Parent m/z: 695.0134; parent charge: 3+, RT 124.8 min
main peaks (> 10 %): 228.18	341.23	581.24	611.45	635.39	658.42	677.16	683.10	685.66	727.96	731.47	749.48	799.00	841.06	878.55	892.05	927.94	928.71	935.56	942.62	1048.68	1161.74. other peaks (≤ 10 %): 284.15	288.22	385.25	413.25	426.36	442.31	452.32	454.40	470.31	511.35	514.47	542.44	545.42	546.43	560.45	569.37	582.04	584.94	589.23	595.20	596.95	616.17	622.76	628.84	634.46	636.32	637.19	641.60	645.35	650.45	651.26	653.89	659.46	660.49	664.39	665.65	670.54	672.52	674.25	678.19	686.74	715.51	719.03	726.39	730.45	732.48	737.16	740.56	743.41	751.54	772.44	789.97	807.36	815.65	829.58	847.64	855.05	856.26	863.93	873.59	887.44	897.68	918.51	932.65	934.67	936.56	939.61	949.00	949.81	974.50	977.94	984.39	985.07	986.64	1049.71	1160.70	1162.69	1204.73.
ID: QATWVDLTH[+57.0215]TFDPEIPR
ID confidence: 90%
Elemental formula: C94H139N25O29; Precursor mass error: +0.6 ppm; Share of listed intensity explained: 28%; Cleavages seen: 10 of 16; Source protein: Uncharacterized protein (NWMN_0347, A0A0H3K6W6); Protein positions: 15-31; Precursor neutral mass: 2082.018 Da; Order not fixed by the main ion series: Q1-A2, D6-L7, T8-H9, P13-E14, I15-R17
Explained peaks: y3 = 385.25; y5 = 611.45; y10++ = 635.39; y6 = 726.39; b12-H2O++ = 727.96; y12++ = 749.48; y13++ = 799.00; b14-H2O++ = 841.06; y7 = 873.59; y14++ = 892.05; y15++ = 942.62; y8 = 974.50

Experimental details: The sample was taken from Staphylococcus aureus subsp. aureus str. Newman. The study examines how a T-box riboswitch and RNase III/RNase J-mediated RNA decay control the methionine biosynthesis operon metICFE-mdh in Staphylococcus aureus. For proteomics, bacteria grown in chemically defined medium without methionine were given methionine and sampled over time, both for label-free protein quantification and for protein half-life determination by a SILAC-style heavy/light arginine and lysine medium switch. Enzyme: trypsin. The technique used to fragment the peptides was CID. Fragments were measured at unit resolution, so match them within 0.5 m/z.